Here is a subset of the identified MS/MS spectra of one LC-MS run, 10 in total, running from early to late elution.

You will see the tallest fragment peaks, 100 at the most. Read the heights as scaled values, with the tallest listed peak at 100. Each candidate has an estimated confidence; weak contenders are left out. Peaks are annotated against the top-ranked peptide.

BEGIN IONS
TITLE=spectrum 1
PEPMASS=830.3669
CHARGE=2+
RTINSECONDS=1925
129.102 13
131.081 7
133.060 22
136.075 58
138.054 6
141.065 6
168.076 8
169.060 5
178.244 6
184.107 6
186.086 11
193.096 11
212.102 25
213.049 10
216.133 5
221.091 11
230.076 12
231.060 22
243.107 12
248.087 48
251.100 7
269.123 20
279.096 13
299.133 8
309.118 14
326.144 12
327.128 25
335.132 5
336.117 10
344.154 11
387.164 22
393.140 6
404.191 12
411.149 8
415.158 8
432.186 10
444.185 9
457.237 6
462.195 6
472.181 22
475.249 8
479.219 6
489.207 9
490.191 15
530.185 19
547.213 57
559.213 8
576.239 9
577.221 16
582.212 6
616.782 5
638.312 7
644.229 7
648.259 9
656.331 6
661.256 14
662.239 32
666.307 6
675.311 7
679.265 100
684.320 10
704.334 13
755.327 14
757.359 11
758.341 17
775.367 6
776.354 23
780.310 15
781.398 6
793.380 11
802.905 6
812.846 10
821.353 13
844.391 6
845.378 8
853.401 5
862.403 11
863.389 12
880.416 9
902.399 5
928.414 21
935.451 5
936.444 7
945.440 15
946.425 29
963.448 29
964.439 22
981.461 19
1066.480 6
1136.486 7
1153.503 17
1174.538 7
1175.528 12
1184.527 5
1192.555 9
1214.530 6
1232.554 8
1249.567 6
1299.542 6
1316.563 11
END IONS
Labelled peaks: y1 at 133.060; y2 at 248.087; y3 at 411.149; y5 at 582.212; y6 at 679.265; y7 at 780.310; y10 at 1066.480; y11 at 1153.503; y12 at 1316.563; b2 at 186.086; b3 at 243.107; b4 at 344.154; b8 at 793.380; b9 at 880.416; b10 at 981.461; b12 at 1192.555; b13 at 1249.567; y2-H2O at 230.076; y2-NH3 at 231.060; y3-H2O at 393.140; y6-H2O at 661.256; y6-NH3 at 662.239; y11-NH3 at 1136.486; y12-NH3 at 1299.542; b2-H2O at 168.076; b2-NH3 at 169.060; b4-H2O at 326.144; b4-NH3 at 327.128; b5-H2O at 489.207; b5-NH3 at 490.191; b6-H2O at 576.239; b6-NH3 at 577.221; b7-H2O at 704.334; b8-H2O at 775.367; b8-NH3 at 776.354; b9-H2O at 862.403; b9-NH3 at 863.389; b10-H2O at 963.448; b10-NH3 at 964.439; b12-H2O at 1174.538; b12-NH3 at 1175.528; b13-NH3 at 1232.554; b13-NH3++ at 616.782; b15-H2O++ at 755.327; prec-H2O++ at 821.353; int PN-CO at 184.107; int GY-CO at 193.096; int PN at 212.102; int SK at 216.133; int GY at 221.091; int YS at 251.100; int PNG at 269.123; int YD at 279.096; int NGY at 335.132; int GYD at 336.117; int PNGY at 432.186; int PNGYD at 547.213; Imm-Y at 136.075
Top hit: QGGTYSKASTPNGYDN, very high, 99%

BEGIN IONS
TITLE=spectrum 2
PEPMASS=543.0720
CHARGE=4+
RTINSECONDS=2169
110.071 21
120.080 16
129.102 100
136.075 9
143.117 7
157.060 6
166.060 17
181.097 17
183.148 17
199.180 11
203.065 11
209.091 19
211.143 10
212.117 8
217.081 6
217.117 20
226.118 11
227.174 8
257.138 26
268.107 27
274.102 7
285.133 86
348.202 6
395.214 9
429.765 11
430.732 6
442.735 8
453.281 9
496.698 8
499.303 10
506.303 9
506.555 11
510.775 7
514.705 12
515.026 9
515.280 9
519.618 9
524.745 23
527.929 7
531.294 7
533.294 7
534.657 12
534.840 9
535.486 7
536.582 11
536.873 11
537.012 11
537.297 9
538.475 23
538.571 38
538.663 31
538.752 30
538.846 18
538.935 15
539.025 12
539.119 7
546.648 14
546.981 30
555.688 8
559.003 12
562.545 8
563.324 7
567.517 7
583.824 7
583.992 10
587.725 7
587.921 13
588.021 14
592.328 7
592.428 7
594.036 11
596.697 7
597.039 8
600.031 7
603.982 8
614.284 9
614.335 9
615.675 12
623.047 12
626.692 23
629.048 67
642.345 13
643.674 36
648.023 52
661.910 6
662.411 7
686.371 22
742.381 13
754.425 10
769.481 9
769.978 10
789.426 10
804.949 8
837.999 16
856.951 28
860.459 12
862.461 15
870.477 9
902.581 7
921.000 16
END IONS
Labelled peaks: y6 at 614.284; y7 at 742.381; y8 at 870.477; y12++ at 661.910; y15++ at 837.999; y15+++ at 559.003; y16+++ at 596.697; y17+++ at 629.048; y18++++ at 506.303; b2 at 285.133; y2-H2O at 203.065; b13-NH3++ at 769.978; a2 at 257.138; prec-H2O++++ at 538.571; int HPL at 348.202; int PLHSK at 563.324; Imm-H at 110.071; Imm-F at 120.080; y18++++ iso1 at 506.555; y12++ iso1 at 662.411
Top hit: FHPLHSKIIIIKKGHAKDS, high, 90%

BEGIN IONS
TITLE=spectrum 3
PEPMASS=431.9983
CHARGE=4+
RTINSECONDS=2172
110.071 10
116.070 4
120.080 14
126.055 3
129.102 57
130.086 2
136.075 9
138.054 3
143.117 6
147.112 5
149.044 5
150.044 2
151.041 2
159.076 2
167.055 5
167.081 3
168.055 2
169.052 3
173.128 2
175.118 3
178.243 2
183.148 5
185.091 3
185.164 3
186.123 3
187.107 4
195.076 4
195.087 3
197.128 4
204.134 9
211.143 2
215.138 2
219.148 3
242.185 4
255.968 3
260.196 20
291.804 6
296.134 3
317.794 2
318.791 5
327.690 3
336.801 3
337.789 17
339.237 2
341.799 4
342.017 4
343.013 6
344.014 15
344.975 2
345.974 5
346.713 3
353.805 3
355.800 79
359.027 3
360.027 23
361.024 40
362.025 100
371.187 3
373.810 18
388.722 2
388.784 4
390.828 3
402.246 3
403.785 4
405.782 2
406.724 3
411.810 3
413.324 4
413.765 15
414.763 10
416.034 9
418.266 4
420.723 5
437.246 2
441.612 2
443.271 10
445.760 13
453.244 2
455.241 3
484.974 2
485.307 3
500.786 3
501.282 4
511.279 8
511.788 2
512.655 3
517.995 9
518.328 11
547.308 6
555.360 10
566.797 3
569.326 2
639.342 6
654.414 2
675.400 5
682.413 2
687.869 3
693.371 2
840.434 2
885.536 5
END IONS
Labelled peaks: y2 at 204.134; y4 at 418.266; y5 at 547.308; y6 at 675.400; y8 at 885.536; y8++ at 443.271; b2 at 159.076; b3 at 296.134; b7++ at 371.187; b8 at 840.434; b8++ at 420.723; y2-H2O at 186.123; y2-NH3 at 187.107; Imm-H at 110.071
Top hit: TGHM(ox)GKLVPLKETIKG, high, 90%

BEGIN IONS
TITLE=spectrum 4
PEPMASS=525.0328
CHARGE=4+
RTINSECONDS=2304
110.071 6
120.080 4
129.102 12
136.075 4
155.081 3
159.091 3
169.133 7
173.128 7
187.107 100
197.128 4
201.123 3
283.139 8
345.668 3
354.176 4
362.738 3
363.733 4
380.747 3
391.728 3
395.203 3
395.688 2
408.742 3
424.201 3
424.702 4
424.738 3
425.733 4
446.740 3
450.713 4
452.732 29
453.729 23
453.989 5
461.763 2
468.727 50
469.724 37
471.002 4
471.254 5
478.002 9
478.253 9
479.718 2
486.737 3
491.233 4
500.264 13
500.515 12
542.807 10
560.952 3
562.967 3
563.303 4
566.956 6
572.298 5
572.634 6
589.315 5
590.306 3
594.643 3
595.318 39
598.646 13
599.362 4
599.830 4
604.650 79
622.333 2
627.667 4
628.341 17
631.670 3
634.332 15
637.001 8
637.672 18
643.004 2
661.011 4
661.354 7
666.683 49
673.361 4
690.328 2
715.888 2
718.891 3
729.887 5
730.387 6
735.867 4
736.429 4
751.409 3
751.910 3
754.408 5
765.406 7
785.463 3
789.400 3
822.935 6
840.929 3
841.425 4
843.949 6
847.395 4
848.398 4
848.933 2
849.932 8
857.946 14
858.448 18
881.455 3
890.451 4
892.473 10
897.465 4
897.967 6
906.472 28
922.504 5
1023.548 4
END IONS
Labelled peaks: y2 at 187.107; y8 at 785.463; y9++ at 461.763; y13++ at 718.891; y14++ at 754.408; y15++ at 822.935; y16++ at 858.448; y16+++ at 572.634; y18+++ at 634.332; y19+++ at 666.683; y19++++ at 500.264; b2 at 197.128; b6 at 590.306; b8 at 789.400; b8++ at 395.203; b18+++ at 637.672; y16-NH3++ at 849.932; b6-H2O at 572.298; b17-H2O++ at 890.451; a2 at 169.133; int PGQ at 283.139; int PGQA at 354.176; int PGQAH at 491.233; Imm-H at 110.071; Imm-W at 159.091; y19++++ iso1 at 500.515
Top hit: VPGQAHAQVTWHKRGGSLPA, very high, 99%

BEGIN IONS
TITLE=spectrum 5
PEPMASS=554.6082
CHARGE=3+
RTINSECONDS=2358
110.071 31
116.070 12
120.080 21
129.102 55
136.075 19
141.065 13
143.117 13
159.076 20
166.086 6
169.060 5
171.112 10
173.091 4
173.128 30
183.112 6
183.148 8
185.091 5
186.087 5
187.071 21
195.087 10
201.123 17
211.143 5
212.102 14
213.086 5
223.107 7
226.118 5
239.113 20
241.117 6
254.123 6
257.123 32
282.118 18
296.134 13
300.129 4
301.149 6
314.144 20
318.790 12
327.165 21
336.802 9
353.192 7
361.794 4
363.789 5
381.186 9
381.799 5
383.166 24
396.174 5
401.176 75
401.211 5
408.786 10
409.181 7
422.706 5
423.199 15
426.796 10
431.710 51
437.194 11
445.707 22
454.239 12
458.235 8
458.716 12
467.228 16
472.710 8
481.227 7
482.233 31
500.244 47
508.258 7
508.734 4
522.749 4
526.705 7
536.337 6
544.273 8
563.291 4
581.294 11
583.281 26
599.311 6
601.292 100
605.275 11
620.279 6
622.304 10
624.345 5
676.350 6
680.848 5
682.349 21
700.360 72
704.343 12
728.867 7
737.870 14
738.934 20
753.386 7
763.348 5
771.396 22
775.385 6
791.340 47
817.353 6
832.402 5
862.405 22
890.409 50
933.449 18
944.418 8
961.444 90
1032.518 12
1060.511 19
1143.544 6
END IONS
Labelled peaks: y1 at 116.070; y5 at 500.244; y6 at 601.292; y7 at 700.360; y8 at 771.396; y4-H2O at 353.192; y5-H2O at 482.233; y6-H2O at 583.281; y7-H2O at 682.349; y8-H2O at 753.386; int AVTE at 401.211
Top hit: DSRRTTSSAVTETGPP, high, 90%

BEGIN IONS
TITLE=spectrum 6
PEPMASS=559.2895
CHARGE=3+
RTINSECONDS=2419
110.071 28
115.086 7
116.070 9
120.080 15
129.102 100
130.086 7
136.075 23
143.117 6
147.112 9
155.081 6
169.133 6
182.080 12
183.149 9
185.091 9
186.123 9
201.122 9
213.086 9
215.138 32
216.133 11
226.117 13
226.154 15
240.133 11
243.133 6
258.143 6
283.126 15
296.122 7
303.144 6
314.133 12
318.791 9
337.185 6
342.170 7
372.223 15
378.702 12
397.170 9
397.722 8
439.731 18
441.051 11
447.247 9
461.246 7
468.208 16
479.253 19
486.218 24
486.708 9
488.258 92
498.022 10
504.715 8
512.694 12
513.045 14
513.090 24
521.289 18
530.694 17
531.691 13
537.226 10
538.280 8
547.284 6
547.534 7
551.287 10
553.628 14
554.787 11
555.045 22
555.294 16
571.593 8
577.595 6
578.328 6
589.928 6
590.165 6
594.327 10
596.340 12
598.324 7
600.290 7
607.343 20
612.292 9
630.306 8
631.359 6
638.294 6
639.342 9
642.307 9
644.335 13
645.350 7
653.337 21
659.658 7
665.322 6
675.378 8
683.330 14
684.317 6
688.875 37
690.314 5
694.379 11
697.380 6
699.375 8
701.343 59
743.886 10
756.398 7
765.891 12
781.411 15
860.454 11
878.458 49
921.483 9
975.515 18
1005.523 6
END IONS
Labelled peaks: y1 at 182.080; y2 at 283.126; y5 at 607.343; y6 at 694.379; y7 at 781.411; y8 at 878.458; y8++ at 439.731; y9 at 975.515; y9++ at 488.258; b2 at 216.133; b6 at 630.306; b7 at 701.343; y8-H2O at 860.454; y9-H2O++ at 479.253; b6-H2O at 612.292; b7-H2O at 683.330; b7-NH3 at 684.317; b7-H2O++ at 342.170; int PDT-H2O at 296.122; int PDT at 314.133; int PDTTA at 486.218; int PSSPKV at 596.340; Imm-Y at 136.075
Top hit: SKPDTTAPPSSPKVTY, very high, 99%

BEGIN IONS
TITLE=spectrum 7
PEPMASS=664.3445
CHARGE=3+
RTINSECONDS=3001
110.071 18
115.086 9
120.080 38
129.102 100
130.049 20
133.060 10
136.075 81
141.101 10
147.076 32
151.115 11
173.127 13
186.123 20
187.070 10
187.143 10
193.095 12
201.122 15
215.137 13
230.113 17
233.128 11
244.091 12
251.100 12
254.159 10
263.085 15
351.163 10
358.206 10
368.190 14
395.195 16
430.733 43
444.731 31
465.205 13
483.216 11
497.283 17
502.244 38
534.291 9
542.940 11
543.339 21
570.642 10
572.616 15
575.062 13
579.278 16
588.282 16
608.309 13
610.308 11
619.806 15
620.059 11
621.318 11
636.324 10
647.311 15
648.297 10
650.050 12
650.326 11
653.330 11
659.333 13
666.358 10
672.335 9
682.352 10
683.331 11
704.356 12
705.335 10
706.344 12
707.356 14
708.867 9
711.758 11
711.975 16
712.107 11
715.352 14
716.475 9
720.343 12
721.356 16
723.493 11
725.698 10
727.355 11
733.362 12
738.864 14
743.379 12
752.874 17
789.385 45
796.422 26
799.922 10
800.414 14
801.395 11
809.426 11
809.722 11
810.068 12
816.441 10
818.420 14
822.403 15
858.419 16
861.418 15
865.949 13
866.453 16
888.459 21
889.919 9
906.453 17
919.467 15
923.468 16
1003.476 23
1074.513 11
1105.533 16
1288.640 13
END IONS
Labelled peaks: y1 at 147.076; y7 at 816.441; b2 at 254.159; b4 at 497.283; b6 at 789.385; b6++ at 395.195; b7 at 888.459; b7++ at 444.731; b8 at 1003.476; b8++ at 502.244; b9 at 1074.513; b10++ at 588.282; b11 at 1288.640; b12++ at 708.867; b15++ at 865.949; y1-NH3 at 130.049; y2-NH3 at 244.091; y13-H2O++ at 738.864; b10-H2O++ at 579.278; b13-H2O++ at 743.379; b14-H2O++ at 799.922; b14-NH3++ at 800.414; Imm-Y at 136.075; b15++ iso1 at 866.453
Top hit: RPKDYEVDATLKSLNNQ, very high, 99%

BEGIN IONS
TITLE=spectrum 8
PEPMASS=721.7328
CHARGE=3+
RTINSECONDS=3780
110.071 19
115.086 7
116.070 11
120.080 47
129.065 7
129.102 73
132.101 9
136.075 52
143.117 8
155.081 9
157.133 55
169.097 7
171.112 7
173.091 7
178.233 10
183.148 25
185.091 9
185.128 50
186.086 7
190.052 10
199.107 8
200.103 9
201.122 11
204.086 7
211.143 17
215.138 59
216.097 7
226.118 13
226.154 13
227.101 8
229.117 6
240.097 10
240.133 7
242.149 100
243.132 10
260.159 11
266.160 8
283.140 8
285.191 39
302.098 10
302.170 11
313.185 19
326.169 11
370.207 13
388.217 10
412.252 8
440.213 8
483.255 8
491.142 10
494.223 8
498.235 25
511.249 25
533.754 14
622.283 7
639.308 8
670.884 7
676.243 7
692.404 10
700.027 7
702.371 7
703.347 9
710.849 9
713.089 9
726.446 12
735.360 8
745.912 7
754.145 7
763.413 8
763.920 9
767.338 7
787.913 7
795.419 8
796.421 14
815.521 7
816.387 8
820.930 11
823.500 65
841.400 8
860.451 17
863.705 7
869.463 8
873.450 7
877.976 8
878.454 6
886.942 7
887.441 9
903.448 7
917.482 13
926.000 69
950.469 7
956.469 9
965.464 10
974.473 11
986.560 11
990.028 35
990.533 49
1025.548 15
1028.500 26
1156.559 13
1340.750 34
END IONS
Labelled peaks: y1 at 132.101; y2 at 260.159; y3 at 388.217; y6 at 726.446; y7 at 823.500; y7++ at 412.252; y8 at 986.560; y11 at 1340.750; y11++ at 670.884; y13++ at 763.413; y14++ at 820.930; y16++ at 926.000; y18++ at 990.028; y19++ at 1025.548; b2 at 185.128; b3 at 242.149; b4 at 313.185; y2-NH3 at 243.132; y3-H2O at 370.207; y16-NH3++ at 917.482; b8-NH3 at 735.360; b10-NH3 at 903.448; b14-NH3++ at 710.849; a2 at 157.133; a4 at 285.191; int AGA at 200.103; int GAP at 226.118; int NAP at 283.140; int PLD at 326.169; int PLDN at 440.213; int PLDNA at 511.249; int PPKIQQ at 692.404; Imm-Y at 136.075; y13++ iso1 at 763.920; y18++ iso1 at 990.533
Top hit: LAGAPLDNAPKEYPPKIQQL, very high, 99%

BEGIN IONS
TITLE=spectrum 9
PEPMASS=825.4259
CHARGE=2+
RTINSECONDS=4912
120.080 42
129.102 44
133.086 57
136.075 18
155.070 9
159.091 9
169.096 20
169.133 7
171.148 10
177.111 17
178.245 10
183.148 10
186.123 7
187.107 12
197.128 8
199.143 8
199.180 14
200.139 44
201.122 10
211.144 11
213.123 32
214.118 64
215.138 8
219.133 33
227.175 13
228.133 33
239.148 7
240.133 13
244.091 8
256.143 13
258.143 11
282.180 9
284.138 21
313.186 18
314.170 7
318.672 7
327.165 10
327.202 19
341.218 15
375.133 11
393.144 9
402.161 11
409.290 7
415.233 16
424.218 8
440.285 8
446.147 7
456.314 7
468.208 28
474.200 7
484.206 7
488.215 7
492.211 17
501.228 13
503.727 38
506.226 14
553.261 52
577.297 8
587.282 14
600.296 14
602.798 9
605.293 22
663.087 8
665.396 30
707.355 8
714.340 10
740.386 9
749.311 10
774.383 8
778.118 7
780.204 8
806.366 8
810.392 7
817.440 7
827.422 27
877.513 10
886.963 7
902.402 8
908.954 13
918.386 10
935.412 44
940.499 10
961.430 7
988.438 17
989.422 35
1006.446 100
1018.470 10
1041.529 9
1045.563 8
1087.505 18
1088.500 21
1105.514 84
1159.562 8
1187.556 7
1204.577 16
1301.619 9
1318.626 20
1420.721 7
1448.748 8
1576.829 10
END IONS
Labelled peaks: y2 at 219.133; b2 at 187.107; b3 at 258.143; b5 at 492.211; b6 at 605.293; b8 at 806.366; b9 at 935.412; b10 at 1006.446; b11 at 1105.514; b12 at 1204.577; b13 at 1318.626; y2-H2O at 201.122; y9-H2O at 940.499; b2-H2O at 169.096; b3-H2O at 240.133; b4-H2O at 327.165; b5-H2O at 474.200; b6-H2O at 587.282; b9-NH3 at 918.386; b10-H2O at 988.438; b10-NH3 at 989.422; b11-H2O at 1087.505; b12-NH3 at 1187.556; a6 at 577.297; int VVN at 313.186; int VNI at 327.202; int NIL at 341.218; int SASM(ox) at 393.144; int SNEA at 402.161; int VNIL at 440.285; b11-H2O iso1 at 1088.500
Top hit: VSASM(ox)ISNEAVVNILS, very high, 99%

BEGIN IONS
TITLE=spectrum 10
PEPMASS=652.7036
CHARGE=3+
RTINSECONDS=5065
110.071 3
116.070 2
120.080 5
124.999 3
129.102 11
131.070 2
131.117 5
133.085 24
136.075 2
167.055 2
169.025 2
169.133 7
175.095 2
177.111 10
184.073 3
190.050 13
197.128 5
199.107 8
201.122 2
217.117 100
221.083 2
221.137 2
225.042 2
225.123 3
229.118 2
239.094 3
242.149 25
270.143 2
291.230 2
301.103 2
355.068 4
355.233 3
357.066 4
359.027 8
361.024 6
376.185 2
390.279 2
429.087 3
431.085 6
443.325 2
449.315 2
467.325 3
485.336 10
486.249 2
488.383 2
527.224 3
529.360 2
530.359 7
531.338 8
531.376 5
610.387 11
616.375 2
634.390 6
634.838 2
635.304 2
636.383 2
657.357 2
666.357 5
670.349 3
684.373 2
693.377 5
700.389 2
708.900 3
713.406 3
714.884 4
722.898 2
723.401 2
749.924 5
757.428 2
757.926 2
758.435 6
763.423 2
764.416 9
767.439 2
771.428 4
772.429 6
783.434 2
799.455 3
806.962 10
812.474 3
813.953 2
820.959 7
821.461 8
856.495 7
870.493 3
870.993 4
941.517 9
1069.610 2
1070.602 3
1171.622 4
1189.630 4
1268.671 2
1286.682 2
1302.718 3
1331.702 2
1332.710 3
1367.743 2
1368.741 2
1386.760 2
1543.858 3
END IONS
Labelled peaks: y1 at 116.070; y2 at 217.117; b11 at 1189.630; b12 at 1302.718; b14 at 1543.858; b14++ at 772.429; b15++ at 820.959; b16++ at 870.493; y2-H2O at 199.107; b11-H2O at 1171.622; b14-H2O++ at 763.423; int LLQ at 355.233; Imm-F at 120.080; b15++ iso1 at 821.461; b16++ iso1 at 870.993
Top hit: VALECLRVFGTLLQPVTP, high, 90%

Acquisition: The sample was sourced from Homo sapiens. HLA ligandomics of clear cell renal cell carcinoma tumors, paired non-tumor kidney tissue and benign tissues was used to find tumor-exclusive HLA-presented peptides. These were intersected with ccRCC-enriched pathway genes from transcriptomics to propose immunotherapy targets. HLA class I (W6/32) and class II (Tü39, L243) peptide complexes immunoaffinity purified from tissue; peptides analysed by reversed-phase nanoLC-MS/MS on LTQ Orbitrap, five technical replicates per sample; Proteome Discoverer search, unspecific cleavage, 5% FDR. The sample: material: tumor tissue; clinical group: clear cell renal cell carcinoma; extract: HLA class II peptides (Tü39 and L243 immunoprecipitation). Protease digestion: not performed. Instrument and fragmentation method: LTQ Orbitrap, HCD.